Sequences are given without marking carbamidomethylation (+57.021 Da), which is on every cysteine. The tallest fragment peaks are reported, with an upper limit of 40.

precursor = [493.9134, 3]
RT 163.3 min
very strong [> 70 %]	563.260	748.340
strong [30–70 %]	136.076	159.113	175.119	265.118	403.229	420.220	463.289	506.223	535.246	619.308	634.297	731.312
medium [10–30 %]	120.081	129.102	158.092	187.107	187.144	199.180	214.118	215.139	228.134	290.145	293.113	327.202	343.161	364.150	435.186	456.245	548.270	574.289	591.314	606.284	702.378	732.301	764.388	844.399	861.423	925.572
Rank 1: YEAAALLNACLDR [0.99]
Formula: C63H102N18O21S
Share of listed intensity explained: 67%
Bonds covered: 11 of 12
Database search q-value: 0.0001
Annotation:
- y(1), 175.119
- y(2), 290.145
- y(3), 403.229
- y(4), 563.260
- y(5), 634.297
- y(6), 748.340
- y(7), 861.423
- b(2), 293.113
- b(3), 364.150
- b(4), 435.186
- b(5), 506.223
- b(6), 619.308
- y(1)-NH3, 158.092
- y(6)-NH3, 731.312
- y(7)-NH3, 844.399
- a(2), 265.118
- a(6), 591.314
- internal AAA, 214.118
- internal LN, 228.134
- internal AAAL, 327.202
- internal EAAA, 343.161
- immonium Y, 136.076

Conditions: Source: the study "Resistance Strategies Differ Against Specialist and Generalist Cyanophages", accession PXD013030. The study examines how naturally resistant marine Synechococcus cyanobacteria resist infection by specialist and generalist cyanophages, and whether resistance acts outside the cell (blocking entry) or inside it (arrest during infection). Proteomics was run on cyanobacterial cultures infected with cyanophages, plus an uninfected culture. Recorded for this sample: organism: Synechococcus; treatment: cyanophage infection. The enzyme used for digestion was trypsin. Recorded with HCD fragmentation (instrument: Q Exactive).